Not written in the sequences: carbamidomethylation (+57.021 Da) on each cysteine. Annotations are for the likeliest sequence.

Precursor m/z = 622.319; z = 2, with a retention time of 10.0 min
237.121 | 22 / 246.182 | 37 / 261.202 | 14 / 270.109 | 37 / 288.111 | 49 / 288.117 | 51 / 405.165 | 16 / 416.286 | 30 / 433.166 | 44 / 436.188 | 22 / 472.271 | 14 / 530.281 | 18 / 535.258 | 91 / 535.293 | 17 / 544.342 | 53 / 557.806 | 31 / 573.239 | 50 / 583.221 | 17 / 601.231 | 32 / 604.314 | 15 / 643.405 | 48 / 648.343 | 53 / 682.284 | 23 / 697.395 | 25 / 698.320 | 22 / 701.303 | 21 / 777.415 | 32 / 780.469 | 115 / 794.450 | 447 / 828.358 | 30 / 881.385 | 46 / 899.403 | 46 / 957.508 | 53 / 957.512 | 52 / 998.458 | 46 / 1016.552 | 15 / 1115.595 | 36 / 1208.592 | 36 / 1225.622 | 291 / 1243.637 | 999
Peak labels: precursor (1243.64), y7 (780.47), y5 (544.34), a5 (573.24), y6 (643.41), b8 (899.40), b9 (998.46), b8-H2O (881.39), y2 (246.18), b5 (601.23), y10 2+ (557.81), y4 (416.29), b7 (828.36), b6-H2O (682.28), b5-H2O (583.22), y8 2+ (472.27)
Candidate peptides:
1. EGNYHVQAVVK, fairly confident, 90%
PTMs: none; Elemental formula: C55H86N16O17; Monoisotopic mass: 1242.6357 Da; Explained intensity: 52%; Cleavages seen: 8 of 10; Protein match: Molecular chaperone (Amuc_1789, B2UMQ1); Protein positions: 110-120; Organism: Akkermansia muciniphila
Looks chimeric with: DATYPSNHVLK, 2+, precursor 622.82. Ions: b3 (288.12), y6 (697.40), y7 (794.45), y8 (957.51)

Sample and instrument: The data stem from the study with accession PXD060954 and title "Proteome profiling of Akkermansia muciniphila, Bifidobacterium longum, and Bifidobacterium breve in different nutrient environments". Biological source: Akkermansia muciniphila ATCC BAA-835. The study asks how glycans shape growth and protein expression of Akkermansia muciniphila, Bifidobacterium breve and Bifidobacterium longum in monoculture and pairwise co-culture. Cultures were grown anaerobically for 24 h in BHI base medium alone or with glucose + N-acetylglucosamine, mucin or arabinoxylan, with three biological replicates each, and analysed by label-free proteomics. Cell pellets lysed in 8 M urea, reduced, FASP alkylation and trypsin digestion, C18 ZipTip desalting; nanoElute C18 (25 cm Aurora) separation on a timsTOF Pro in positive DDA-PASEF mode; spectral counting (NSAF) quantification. Conditions of this sample: strain: ATCC BAA-835; treatment: monoculture; medium: BHI base medium; material: cell pellet; time: 24 h. Digestion protease: trypsin. The peptides were measured on timsTOF Pro.